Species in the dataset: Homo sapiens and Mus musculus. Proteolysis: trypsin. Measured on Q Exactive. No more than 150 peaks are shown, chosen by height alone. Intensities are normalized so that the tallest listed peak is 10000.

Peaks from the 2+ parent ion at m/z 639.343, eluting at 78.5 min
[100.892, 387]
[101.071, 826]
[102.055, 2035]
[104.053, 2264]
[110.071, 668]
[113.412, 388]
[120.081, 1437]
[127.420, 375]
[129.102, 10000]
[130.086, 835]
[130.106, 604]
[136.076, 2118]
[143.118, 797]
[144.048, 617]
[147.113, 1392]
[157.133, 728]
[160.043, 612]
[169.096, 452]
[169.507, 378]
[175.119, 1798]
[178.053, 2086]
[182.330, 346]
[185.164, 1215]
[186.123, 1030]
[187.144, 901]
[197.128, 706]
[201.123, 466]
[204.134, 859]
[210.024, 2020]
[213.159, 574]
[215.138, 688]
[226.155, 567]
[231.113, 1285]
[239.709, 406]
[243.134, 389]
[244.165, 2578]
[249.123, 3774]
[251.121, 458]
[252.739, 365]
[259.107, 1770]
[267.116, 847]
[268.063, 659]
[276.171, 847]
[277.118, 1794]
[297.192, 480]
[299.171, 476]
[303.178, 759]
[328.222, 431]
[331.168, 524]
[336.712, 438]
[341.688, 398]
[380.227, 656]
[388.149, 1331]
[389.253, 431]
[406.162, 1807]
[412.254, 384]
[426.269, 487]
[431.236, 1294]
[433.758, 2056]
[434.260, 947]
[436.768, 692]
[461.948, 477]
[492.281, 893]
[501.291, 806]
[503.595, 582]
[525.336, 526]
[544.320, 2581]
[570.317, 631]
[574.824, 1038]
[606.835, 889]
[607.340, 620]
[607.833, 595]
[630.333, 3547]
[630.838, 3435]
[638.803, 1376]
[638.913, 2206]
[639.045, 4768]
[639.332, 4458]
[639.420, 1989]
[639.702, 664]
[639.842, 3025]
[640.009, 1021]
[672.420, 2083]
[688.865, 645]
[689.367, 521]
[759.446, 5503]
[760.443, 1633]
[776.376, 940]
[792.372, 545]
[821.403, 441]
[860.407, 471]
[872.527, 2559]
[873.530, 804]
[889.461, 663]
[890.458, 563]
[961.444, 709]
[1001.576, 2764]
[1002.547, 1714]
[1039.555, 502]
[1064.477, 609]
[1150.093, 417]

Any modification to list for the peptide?
No, there is none to report.

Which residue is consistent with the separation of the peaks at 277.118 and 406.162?
The gap is 129.044, which matches glutamate (E), residue mass 129.043.

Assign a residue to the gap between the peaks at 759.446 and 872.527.
The gap amounts to 113.081; the matching residue is leucine or isoleucine (L/I) at residue mass 113.084.

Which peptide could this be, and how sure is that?
  EFELSKLQQR [90%]

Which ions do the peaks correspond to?
759.446: y6+ | 249.123: a2+ | 630.333: precursor-H2O++ | 630.838: precursor-H2O++ 13C | 1001.576: y8+ | 544.320: y4+ | 872.527: y7+ | 672.420: y5+ | 102.055: a1+ | 406.162: b3+ | 175.119: y1+ | 277.118: b2+ | 259.107: b2-H2O+ | 760.443: y6+ 13C | 120.081: imm F | 388.149: b3-H2O+ | 431.236: y3+ | 574.824: y9++ | 492.281: y8-H2O++ | 101.071: imm Q | 501.291: y8++ | 873.530: y7+ 13C | 303.178: y2+ | 436.768: y7++ | 215.138: int(EL-CO) | 380.227: y6++ | 201.123: int(LS) | 336.712: y5++ | 243.134: int(EL)

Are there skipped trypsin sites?
missed=1; after K6.

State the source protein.
Lon protease homolog, mitochondrial (LONP1, P36776, Homo sapiens), residues 369 to 378; number of other genes with the same peptide: 1.

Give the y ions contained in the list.
y1, y2, y3, y4, y5, y6, y7, y8 and y9.

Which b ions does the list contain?
b2 and b3.